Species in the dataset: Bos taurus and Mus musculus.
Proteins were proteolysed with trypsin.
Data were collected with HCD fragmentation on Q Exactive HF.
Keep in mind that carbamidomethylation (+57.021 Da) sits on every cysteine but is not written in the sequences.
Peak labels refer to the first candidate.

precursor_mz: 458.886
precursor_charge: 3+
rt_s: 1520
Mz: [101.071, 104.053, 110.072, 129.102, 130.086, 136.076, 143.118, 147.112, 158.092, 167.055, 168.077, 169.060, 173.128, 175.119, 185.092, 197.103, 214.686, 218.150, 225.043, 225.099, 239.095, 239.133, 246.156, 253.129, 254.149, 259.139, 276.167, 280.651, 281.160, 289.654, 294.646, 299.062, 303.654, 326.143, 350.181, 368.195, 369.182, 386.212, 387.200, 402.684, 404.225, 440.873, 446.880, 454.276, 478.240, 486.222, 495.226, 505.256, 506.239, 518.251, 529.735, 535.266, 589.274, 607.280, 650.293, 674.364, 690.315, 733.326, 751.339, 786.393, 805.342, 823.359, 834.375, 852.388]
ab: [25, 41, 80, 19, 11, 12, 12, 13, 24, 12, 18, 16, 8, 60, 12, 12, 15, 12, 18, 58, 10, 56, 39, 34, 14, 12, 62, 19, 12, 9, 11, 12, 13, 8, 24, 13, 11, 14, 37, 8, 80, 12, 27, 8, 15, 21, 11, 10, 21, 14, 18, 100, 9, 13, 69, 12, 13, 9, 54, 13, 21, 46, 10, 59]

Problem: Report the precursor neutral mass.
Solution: First m/z − 1.00728, then × 3: 1373.636 Da.

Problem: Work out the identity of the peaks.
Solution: 175.119 = y1 +R, 276.167 = y2 +T, 404.225 = y3 +Q, 535.266 = y4 +M, 650.293 = y5 +D, 751.339 = y6 +T, 852.388 = y7 +T, 495.226 = y8²⁺ +H, 259.139 = y2-NH3, 386.212 = y3-H2O, 387.200 = y3-NH3, 733.326 = y6-H2O, 834.375 = y7-H2O, 529.735 = y9-H2O²⁺, 168.077 = b2-H2O, 169.060 = b2-NH3, 281.160 = b3-H2O, 368.195 = b4-H2O, 505.256 = b5-H2O, 506.239 = b5-NH3, 253.129 = b5-H2O²⁺, 607.280 = b6-NH3, 303.654 = b6-H2O²⁺, 823.359 = b8-NH3, 101.071 = a1, 158.092 = a2, 197.103 = internal SH-CO, 225.099 = internal SH, 326.143 = internal SHT, 104.053 = imm(M), 110.072 = imm(H)

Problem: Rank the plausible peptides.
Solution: QGLSHTTDMQTR (confidence 99%)